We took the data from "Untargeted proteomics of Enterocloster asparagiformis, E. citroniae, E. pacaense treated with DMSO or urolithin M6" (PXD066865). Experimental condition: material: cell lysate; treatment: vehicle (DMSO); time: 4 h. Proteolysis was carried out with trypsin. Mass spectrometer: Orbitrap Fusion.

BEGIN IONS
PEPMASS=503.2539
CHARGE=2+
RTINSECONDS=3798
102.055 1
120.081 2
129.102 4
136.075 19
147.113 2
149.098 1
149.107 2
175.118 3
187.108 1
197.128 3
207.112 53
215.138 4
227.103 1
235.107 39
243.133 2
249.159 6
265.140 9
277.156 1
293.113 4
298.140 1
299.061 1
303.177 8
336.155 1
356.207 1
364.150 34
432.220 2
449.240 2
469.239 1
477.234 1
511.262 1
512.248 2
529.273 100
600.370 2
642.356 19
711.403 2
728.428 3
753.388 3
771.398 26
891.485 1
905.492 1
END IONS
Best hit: AYEIPEAGR - very high
Modified residues: none; Share of listed intensity explained: 90%; Bonds covered: 6 of 8; Residues the ladder does not order: A1-Y2, A7-G8
Fragment annotation: imm E (102.055), imm Y (136.075), y1 (175.118), a2 (207.112), internal EI-CO (215.138), internal PE (227.103), b2 (235.107), internal EI (243.133), y5++ (265.140), internal YE (293.113), internal PEA (298.140), y3 (303.177), a3 (336.155), b3 (364.150), y4 (432.220), a4 (449.240), b4 (477.234), y5-H2O (511.262), y5-NH3 (512.248), y5 (529.273), y6 (642.356), y7-H2O (753.388), y7 (771.398)